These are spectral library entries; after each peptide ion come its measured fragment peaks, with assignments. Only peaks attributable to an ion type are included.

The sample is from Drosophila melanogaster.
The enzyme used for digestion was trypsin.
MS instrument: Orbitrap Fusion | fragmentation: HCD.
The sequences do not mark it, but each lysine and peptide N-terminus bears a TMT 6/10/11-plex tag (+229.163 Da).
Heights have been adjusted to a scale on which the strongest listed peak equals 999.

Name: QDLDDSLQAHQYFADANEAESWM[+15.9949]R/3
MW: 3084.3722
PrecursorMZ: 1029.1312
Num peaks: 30
175.118 489 y1
230.169 546 tag ion
329.181 180 internal SLQ
337.161 215 internal QAH
358.228 185 b1
473.254 539 b2
531.266 291 y4-CH4SO
586.338 224 b3
676.834 230 b10^2
701.365 526 b4
731.345 260 y6-CH4SO
740.862 325 b11^2
741.364 382 b11^2 iso1
816.391 975 b5
885.412 391 b6-H2O
903.423 999 b6
974.429 125 y8-CH4SO
988.511 208 a7
998.497 170 b7-H2O
1016.507 592 b7
1045.465 664 y9-CH4SO
1116.570 124 a8
1144.565 744 b8
1160.493 274 y10-CH4SO
1215.601 753 b9
1231.530 361 y11-CH4SO
1378.595 421 y12-CH4SO
1541.658 400 y13-CH4SO
1542.661 500 y13-CH4SO iso1
1669.718 152 y14-CH4SO
Match probability: 0.98

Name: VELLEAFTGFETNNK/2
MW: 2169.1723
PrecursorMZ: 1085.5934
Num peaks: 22
230.169 999 tag ion
301.242 287 a1
329.238 297 b1
376.274 304 y1
430.284 64 a2
458.280 894 b2
490.316 182 y2
543.368 74 a3
571.363 577 b3
604.358 221 y3
684.447 487 b4
705.408 247 y4
785.496 64 a5
813.490 553 b5
884.526 380 b6
1031.598 76 b7
1038.537 222 y7
1132.644 70 b8
1139.586 72 y8
1286.653 61 y9
1357.688 75 y10
1486.734 98 y11
Match probability: 0.99

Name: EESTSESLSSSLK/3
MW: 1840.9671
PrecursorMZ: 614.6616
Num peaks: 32
173.129 123 internal SL-CO
183.113 47 internal SL-H2O
199.071 144 internal ES-H2O
201.123 82 internal SL
217.082 59 internal ES
230.170 509 tag ion
331.218 37 a1
359.213 92 b1
376.275 999 y1
488.255 149 b2
489.360 513 y2
557.277 52 b3-H2O
575.287 179 b3
576.392 466 y3
648.340 78 a4
658.324 157 b4-H2O
663.424 517 y4
676.335 480 b4
732.447 60 y5-H2O
735.373 60 a5
745.357 287 b5-H2O
750.456 702 y5
763.367 404 b5
863.540 40 y6
864.415 136 a6
874.399 82 b6-H2O
892.410 541 b6
951.447 89 a7
961.431 691 b7-H2O
979.442 605 b7
1074.517 40 b8-H2O
1092.528 39 b8
Match probability: 0.99

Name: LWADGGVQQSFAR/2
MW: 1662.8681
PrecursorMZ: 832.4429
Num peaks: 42
120.081 55 immonium F
158.092 47 y1-NH3
159.092 42 immonium W
175.119 222 y1
229.129 67 y2-NH3
230.170 952 tag ion
246.156 42 y2
257.124 48 internal QQ
315.259 369 a1
343.253 547 b1
376.197 35 y3-NH3
393.223 40 y3
463.229 26 y4-NH3
480.255 59 y4
501.338 92 a2
529.332 209 b2
572.375 27 a3
591.287 31 y5-NH3
600.370 107 b3
608.314 47 y5
715.396 357 b4
719.345 29 y6-NH3
736.372 53 y6
772.418 48 b5
823.435 40 precursor-H2O^2
823.934 49 precursor-NH3^2
829.439 308 b6
835.441 24 y7
892.462 47 y8
900.512 89 a7
928.508 227 b7
931.473 34 y9-H2O
932.456 44 y9-NH3
949.483 999 y9
1047.483 29 y10-NH3
1056.566 118 b8
1064.510 179 y10
1135.547 250 y11
1184.625 37 b9
1271.656 27 b10
1304.605 27 y12-NH3
1321.625 363 y12
Match probability: 0.99

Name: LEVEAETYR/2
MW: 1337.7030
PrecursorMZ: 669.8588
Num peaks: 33
136.076 355 immonium Y
158.092 138 y1-NH3
175.119 583 y1
201.087 59 internal EA
230.170 999 tag ion
237.123 143 internal TY-CO
265.117 61 internal TY
315.258 244 a1
321.155 212 y2-NH3
338.181 106 y2
343.253 296 b1
422.202 86 y3-NH3
439.229 358 y3
444.301 111 a2
472.296 457 b2
543.370 62 a3
568.272 34 y4
571.364 267 b3
639.308 377 y5
660.852 114 precursor-H2O^2
672.411 74 a4
700.406 640 b4
743.448 44 a5
768.351 132 y6
771.443 476 b5
867.419 329 y7
872.491 108 a6
900.486 595 b6
973.539 55 a7
978.452 59 y8-H2O
983.523 182 b7-H2O
996.461 433 y8
1001.533 221 b7
Match probability: 0.99